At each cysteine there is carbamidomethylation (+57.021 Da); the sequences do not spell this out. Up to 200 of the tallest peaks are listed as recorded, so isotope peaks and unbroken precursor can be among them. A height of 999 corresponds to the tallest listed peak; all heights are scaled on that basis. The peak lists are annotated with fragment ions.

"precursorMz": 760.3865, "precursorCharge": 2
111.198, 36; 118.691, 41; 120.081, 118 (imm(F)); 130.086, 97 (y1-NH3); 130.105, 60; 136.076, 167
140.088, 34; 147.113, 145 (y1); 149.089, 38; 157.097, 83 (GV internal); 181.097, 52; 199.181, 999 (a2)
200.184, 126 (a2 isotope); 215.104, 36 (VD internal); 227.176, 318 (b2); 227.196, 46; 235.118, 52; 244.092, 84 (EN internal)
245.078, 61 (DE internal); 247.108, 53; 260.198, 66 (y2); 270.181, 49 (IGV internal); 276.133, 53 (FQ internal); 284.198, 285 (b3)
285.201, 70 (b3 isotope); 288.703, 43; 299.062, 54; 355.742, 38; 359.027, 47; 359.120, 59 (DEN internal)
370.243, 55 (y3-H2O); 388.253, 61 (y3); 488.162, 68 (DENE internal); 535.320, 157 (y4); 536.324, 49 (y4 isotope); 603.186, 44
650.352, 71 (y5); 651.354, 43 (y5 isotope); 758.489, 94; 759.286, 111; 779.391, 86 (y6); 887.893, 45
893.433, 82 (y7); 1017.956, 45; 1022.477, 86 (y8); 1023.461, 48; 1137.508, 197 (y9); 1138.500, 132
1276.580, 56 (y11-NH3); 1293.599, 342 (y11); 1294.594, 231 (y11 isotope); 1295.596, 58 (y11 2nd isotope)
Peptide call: IIGVDENEDFQLK
Posterior probability: 0.70
Runners-up: IIGVDENEDFQIK, probability 0.30
These differ only by I and L, which have the same mass.
Measured neutral mass: 1518.758 Da

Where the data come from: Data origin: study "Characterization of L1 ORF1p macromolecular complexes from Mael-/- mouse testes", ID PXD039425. Sample origin: Mus musculus. Sample details: strain: C57BL/6; material: testis extract; genotype: Mael knockout; time: 3 months of age; treatment: anti-ORF1p immunoprecipitation; rnase treatment: RNase A, T1 and I. The digest was prepared with trypsin. Instrument used: Q Exactive. Fragmentation used: HCD.